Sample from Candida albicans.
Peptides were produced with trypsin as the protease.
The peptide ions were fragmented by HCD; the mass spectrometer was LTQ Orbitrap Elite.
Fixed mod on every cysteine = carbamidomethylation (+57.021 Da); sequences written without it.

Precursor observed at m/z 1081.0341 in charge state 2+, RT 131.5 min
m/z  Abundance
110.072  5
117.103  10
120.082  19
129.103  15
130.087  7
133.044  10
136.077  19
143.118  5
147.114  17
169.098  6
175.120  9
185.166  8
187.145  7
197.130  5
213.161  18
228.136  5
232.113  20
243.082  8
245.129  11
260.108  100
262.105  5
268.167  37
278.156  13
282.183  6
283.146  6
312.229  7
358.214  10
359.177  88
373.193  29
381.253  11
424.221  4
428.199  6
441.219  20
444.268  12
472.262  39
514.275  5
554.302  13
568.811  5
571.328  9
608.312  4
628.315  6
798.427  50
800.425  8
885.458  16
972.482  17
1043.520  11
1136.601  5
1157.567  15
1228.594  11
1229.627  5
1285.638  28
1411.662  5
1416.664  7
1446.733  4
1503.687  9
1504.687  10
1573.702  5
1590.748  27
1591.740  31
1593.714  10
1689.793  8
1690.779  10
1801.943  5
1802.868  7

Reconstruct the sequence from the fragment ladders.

The precursor at m/z 1081.0341 with charge 2+ has a neutral mass of 2160.054 Da.

Stepping through the y ions from the C-terminus, beginning from water plus a proton (19.018):
y1 147.114: +128.096 = K
y2 278.156: +131.042 = M
y3 441.219: +163.063 = Y
y4 554.302: +113.083 = L/I
y6 798.427: +244.125 = a gap (could be F + P, or L/I + M, in either order)
y7 885.458: +87.031 = S
y8 972.482: +87.024 = S
y9 1043.520: +71.038 = A
y10 1157.567: +114.047 = N
y11 1228.594: +71.027 = A
y13 1416.664: +188.070 = a gap (could be G + M, or S + T, in either order)
y14 1503.687: +87.023 = S
y16 1689.793: +186.106 = a gap (could be S + V, in either order)
y17 1802.868: +113.075 = L/I
What is left from the last y ion to MH+: 358.19 = an unassigned stretch

The b series is read from the N-terminus and starts from a proton (1.007):
b2 260.108: +259.101 = a gap (could be C(+57.02) + V, or M + Q, in either order)
b3 359.177: +99.069 = V
b4 472.262: +113.085 = L/I
b5 571.328: +99.066 = V

The complement of y 1503.687 lies 87.05 from b 571.328: S

These singly charged ions give only part of the sequence: <gap 259.101>VLVSS<gap 188.070>ANASS<gap 244.125>LYMK. Any L could be I.

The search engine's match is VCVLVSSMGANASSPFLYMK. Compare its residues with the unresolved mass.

259.101: VC(cam), 259.099 by calculation
188.070: MG, 188.062 by calculation
244.125: PF, 244.121 by calculation
The whole peptide comes to 2160.042 Da, against 2160.054 measured.

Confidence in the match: very strong, 99%
Ions assigned: 147.114 = y1, 278.156 = y2, 441.219 = y3, 554.302 = y4, 798.427 = y6, 885.458 = y7, 972.482 = y8, 1043.520 = y9, 1157.567 = y10, 1228.594 = y11, 1285.638 = y12, 1416.664 = y13, 1503.687 = y14, 1590.748 = y15, 1689.793 = y16, 1802.868 = y17, 260.108 = b2, 359.177 = b3, 472.262 = b4, 571.328 = b5, 129.103 = y1-H2O, 130.087 = y1-NH3, 1573.702 = y15-NH3, 232.113 = a2, 444.268 = a4, 185.166 = internal-VL-CO, 213.161 = internal-VL, 245.129 = internal-PF, 312.229 = internal-VLV, 358.214 = internal-PFL, 373.193 = internal-CVL, 424.221 = internal-FLY, 120.082 = imm F, 133.044 = imm C(cam), 136.077 = imm Y, 1504.687 = y14 13C, 1591.740 = y15 13C